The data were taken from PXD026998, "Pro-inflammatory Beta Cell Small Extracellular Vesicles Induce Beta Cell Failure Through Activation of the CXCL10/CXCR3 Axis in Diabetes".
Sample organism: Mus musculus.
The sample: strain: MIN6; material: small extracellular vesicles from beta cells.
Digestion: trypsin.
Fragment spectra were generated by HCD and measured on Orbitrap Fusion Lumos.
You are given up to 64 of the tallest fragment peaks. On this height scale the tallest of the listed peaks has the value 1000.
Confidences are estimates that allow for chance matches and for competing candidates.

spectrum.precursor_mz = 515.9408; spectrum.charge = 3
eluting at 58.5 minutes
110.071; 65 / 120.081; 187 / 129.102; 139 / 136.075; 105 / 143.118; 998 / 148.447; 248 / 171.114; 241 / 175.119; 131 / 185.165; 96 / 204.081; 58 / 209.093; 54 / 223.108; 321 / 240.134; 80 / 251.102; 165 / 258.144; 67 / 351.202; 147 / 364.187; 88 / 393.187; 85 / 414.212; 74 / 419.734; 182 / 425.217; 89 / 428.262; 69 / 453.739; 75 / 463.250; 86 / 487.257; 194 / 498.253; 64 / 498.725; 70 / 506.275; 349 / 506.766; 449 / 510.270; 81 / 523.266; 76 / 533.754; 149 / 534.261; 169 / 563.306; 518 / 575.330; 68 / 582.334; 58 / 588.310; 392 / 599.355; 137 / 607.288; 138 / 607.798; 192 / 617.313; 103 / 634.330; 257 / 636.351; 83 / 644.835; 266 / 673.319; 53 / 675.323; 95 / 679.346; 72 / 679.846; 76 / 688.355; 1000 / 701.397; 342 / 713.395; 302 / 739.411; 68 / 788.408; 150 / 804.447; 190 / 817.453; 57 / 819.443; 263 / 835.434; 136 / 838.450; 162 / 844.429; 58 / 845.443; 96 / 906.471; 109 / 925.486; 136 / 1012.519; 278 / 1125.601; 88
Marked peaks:
imm H	110.071
imm Y	136.075
a(2)	143.118
b(2)	171.114
y(1)	175.119
internal SY-CO	223.108
b(3)-H2O	240.134
internal SY	251.102
b(3)	258.144
y(6)²⁺	351.202
internal LSY	364.187
b(8)-H2O²⁺	414.212
y(7)²⁺	419.734
internal LSSH	425.217
y(8)²⁺	463.250
y(9)-NH3²⁺	498.253
b(10)-H2O²⁺	506.275
y(9)²⁺	506.766
prec-NH3³⁺	510.270
y(10)²⁺	563.306
y(5)	588.310
y(11)²⁺	644.835
y(12)-H2O²⁺	679.346
y(12)-NH3²⁺	679.846
y(12)²⁺	688.355
y(6)	701.397
y(7)	838.450
y(8)	925.486
y(9)	1012.519
y(10)	1125.601
Candidates:
#1 GLSYLSSHIANVER (99%)
Elemental formula: C67H108N20O22
Calculated mass: 1544.7947 Da
Backbone bonds with an ion: 9 of 13